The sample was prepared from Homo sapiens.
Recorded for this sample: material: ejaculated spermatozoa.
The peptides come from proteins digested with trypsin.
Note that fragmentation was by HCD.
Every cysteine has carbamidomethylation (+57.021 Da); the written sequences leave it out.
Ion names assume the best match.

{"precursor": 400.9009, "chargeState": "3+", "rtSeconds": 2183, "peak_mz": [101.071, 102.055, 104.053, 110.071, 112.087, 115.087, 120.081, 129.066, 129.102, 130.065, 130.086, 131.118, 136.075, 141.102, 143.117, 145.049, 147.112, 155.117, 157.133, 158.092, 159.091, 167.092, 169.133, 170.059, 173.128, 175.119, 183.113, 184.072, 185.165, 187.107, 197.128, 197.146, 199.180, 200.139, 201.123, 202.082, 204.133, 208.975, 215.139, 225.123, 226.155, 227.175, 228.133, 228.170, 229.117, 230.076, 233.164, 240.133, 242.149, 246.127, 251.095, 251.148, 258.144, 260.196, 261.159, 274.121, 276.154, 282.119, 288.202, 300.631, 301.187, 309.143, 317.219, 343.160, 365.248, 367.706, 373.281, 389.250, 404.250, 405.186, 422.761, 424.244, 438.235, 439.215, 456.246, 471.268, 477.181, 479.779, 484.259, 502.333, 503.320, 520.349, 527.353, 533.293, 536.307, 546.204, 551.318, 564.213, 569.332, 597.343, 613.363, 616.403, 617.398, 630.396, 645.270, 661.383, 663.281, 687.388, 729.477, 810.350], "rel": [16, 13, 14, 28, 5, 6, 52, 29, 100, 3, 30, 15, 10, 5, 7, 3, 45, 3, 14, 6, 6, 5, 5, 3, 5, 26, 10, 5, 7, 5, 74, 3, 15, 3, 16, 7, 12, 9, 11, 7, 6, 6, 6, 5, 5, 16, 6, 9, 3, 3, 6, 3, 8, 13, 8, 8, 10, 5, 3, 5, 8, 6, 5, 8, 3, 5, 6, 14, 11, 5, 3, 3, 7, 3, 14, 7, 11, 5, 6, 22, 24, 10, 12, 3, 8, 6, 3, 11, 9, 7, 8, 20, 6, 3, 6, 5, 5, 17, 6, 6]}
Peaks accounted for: 147.11 is y_1 +K, 276.15 is y_2 +E, 404.25 is y_3 +K, 503.32 is y_4 +V, 616.40 is y_5 +L, 729.48 is y_6 +L, 365.25 is y_6++, 422.76 is y_7++ +D, 479.78 is y_8++ +N, 129.10 is y_1-H2O, 130.09 is y_1-NH3, 258.14 is y_2-H2O, 471.27 is y_8-NH3++, 225.12 is b_2-H2O, 102.06 is a_1, 215.14 is a_2
Rank 1: EINDLLVKEK
Probability: 99%
PTMs: none
Chemical formula: C53H93N13O18
Mass error: +3.9 ppm
Bonds covered: 8 of 9
Taxon: Homo sapiens
Precursor neutral mass: 1199.681 Da
Order not fixed by the main ion series: E1-I2